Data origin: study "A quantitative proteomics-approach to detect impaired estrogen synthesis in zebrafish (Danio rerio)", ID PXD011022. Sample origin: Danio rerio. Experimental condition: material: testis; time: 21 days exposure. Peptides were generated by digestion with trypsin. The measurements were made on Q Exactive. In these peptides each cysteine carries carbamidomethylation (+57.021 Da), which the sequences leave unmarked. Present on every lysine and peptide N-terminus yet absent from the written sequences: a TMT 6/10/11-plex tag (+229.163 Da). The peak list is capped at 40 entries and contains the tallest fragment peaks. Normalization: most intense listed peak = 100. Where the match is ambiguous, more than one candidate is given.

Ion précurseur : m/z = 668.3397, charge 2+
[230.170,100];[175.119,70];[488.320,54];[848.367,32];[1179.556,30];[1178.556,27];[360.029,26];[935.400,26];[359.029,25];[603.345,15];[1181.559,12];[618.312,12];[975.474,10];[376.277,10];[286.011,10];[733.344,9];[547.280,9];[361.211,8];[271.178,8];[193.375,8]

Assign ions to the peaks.
175.119: y1, 488.320: y4, 603.345: y5, 975.474: y9, 361.211: b1, 547.280: b3, 618.312: b4, 733.344: b5, 848.367: b6, 935.400: b7, 271.178: y2-NH3, 230.170: whole tag

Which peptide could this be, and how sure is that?
#1 MGEADDSLLR (99%)

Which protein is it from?
Small ribosomal subunit protein eS21 (rps21, Q7ZUG5), residues 62 to 71.

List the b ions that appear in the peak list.
b1, b3, b4, b5, b6 and b7.